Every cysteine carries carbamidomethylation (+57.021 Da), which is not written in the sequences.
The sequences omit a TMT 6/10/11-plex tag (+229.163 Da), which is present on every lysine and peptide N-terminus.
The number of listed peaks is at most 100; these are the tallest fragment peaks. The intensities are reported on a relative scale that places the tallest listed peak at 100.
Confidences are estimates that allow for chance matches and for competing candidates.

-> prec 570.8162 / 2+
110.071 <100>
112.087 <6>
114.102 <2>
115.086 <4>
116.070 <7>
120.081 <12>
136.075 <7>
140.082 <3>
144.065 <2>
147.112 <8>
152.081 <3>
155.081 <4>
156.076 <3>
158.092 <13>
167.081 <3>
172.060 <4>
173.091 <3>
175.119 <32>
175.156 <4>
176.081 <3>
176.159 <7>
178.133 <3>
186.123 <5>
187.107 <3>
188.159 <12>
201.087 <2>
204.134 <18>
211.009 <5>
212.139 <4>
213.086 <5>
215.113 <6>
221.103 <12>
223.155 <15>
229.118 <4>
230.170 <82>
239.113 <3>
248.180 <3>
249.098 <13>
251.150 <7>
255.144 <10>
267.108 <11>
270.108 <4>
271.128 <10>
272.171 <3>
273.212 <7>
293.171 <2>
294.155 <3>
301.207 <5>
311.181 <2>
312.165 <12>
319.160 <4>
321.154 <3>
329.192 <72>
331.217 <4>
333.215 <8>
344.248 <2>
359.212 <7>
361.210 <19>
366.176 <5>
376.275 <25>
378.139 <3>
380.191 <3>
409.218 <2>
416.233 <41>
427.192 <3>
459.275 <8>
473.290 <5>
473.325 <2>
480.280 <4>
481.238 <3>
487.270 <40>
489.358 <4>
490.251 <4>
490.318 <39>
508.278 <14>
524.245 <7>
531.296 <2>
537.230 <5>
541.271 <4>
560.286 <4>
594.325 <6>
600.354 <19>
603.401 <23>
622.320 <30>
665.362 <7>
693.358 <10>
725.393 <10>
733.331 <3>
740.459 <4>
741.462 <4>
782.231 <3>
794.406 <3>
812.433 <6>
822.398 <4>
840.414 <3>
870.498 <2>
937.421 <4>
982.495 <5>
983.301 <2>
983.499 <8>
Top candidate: AN(deam)AIPDGPR - firm
Calculated mass: 1139.6138 Da
Precursor mass error: +3.6 ppm
Intensity explained: 39%
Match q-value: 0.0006
From protein: Tyrosine--tRNA ligase, mitochondrial (YARS2, Q9Y2Z4)
Species: Homo sapiens
Measured neutral mass: 1139.618 Da
Residues the ladder does not order: P5-D6
Fragment matches:
112.087 imm(R-NH3)
158.092 y1-NH3
175.119 y1
230.170 whole tag
255.144 y2-NH3
270.108 internal PDG
272.171 y2
273.212 a1
301.207 b1
311.181 y3-H2O
312.165 y3-NH3
329.192 y3
416.233 b2
427.192 y4-NH3
459.275 a3
487.270 b3
524.245 y5-NH3
541.271 y5
600.354 b4
725.393 y7
812.433 b6
840.414 y8

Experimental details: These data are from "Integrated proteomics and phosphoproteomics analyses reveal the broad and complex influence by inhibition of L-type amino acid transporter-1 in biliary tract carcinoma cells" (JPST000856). The specimen is from Homo sapiens. Recorded for this sample: strain: KKU-100; material: biliary tract cancer cells; extract: whole proteome. The proteins underwent trypsin digestion. MS instrument: Q Exactive.